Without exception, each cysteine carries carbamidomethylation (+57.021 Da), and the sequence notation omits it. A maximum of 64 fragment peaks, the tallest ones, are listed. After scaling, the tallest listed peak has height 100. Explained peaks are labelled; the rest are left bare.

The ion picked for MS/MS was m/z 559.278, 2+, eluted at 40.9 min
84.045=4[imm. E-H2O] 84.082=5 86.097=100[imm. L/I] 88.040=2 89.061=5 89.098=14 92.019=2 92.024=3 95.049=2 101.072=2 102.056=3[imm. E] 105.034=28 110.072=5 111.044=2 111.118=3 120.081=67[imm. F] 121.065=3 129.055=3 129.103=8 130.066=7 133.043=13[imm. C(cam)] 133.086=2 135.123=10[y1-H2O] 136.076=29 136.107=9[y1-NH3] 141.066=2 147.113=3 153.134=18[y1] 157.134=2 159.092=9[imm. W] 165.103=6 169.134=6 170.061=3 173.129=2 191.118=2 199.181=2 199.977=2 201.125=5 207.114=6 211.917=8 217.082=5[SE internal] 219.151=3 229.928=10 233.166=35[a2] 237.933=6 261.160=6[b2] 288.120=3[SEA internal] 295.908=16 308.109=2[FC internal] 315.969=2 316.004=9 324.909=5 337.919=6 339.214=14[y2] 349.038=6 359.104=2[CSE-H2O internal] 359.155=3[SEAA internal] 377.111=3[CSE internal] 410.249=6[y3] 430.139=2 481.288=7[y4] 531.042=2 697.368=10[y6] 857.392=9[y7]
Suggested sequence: IFCSEAAWK(+6.02)
Chance of being right: 0.99
Modifications: a heavy SILAC label on K9
Chemical formula: C45[13C]6H74N12O14S
Monoisotopic mass: 1116.5369 Da
Intensity explained: 58%
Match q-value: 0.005
Source protein: Very long-chain specific acyl-CoA dehydrogenase, mitochondrial (Acadvl, P50544)
Species: Mus musculus
Observed mass: 1116.541 Da

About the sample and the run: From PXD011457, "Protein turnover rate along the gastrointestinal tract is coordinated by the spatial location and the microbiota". The sample analysed here came from Mus musculus. Proteolytic enzyme: trypsin. Fragmented using HCD.